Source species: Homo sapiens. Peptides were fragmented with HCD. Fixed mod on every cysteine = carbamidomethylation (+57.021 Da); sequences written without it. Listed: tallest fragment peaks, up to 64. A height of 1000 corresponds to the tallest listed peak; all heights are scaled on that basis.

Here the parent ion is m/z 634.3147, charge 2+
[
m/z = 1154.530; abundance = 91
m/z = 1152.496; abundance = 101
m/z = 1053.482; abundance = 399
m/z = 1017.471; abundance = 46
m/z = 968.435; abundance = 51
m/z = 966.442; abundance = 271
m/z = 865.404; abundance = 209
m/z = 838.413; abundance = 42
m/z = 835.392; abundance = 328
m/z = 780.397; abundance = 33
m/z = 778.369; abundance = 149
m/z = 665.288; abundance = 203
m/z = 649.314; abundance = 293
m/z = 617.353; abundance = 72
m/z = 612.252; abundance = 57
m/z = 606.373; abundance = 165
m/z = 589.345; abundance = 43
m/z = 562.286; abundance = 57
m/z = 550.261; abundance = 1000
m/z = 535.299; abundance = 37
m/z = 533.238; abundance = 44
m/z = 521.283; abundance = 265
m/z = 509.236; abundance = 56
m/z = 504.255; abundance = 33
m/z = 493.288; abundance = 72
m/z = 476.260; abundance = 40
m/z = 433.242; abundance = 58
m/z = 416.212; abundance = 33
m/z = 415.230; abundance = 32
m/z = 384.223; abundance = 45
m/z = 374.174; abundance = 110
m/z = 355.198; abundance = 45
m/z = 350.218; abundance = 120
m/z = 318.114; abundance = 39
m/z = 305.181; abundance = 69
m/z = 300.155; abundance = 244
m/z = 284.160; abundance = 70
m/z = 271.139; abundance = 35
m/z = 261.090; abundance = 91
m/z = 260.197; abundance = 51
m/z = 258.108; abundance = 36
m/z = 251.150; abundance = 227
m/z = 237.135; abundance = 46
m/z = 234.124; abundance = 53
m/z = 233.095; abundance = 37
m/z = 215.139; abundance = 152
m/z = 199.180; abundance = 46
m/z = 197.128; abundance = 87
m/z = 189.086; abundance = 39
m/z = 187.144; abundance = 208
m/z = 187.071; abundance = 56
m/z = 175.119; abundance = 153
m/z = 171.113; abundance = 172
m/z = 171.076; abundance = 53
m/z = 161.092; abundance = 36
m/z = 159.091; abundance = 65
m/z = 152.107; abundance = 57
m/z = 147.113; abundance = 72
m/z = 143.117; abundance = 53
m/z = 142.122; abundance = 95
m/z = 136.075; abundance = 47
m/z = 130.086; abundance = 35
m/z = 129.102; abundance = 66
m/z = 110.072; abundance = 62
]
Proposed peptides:
* LTSTSLDPYDR	0.99
Formula: C54H86N14O21; Monoisotopic mass: 1266.6092 Da; Precursor error: +4.5 ppm; Explained intensity: 45%; Source protein: RNA-binding protein 4 (RBM4, Q9BWF3); Protein's organism: Homo sapiens; Neutral mass: 1266.615 Da
Assigned peaks:
| m/z | ion |
|---|---|
| 136.075 | Y immonium |
| 161.092 | int(TS-CO) |
| 171.076 | int(TS-H2O) |
| 175.119 | y1 |
| 187.144 | a2 |
| 189.086 | int(TS) |
| 197.128 | b2-H2O |
| 215.139 | b2 |
| 284.160 | b3-H2O |
| 533.238 | y4-NH3 |
| 550.261 | y4 |
| 665.288 | y5 |
| 778.369 | y6 |
| 865.404 | y7 |
| 966.442 | y8 |
| 1053.482 | y9 |
| 1154.530 | y10 |